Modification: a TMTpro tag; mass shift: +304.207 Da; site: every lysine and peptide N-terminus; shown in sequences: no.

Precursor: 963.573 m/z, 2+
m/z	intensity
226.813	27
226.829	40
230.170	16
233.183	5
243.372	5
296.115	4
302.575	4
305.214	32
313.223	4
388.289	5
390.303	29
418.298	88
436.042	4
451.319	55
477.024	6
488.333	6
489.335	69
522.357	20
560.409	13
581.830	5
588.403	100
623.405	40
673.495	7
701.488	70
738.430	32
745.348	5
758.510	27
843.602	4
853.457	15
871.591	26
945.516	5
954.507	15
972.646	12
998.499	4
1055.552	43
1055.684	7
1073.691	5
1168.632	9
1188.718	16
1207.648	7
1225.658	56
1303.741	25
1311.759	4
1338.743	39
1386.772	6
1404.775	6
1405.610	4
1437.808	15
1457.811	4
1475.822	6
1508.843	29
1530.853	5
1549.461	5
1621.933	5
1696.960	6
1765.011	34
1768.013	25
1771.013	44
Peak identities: [(451.319, "y1"), (522.357, "y2"), (623.405, "y3"), (738.430, "y4"), (853.457, "y5"), (954.507, "y6"), (1055.552, "y7"), (1168.632, "y8"), (1225.658, "y9"), (1338.743, "y10"), (1437.808, "y11"), (1508.843, "y12"), (418.298, "b1"), (489.335, "b2"), (588.403, "b3"), (701.488, "b4"), (758.510, "b5"), (871.591, "b6"), (972.646, "b7"), (1073.691, "b8"), (1188.718, "b9"), (1303.741, "b10"), (1475.822, "b12"), (1207.648, "y9-H2O"), (1055.684, "b8-H2O"), (1386.772, "b11-H2O"), (1457.811, "b12-H2O"), (390.303, "a1"), (560.409, "a3"), (673.495, "a4"), (843.602, "a6"), (305.214, "whole tag")]
Candidate: IAVIGLTTDDTAK (0.65); IAVLGLTTDDTAK (0.35)
Leucine and isoleucine cannot be told apart here.
Measured neutral mass: 1925.131 Da

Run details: The proteins had been digested by trypsin. These spectra were measured on Orbitrap Fusion Lumos.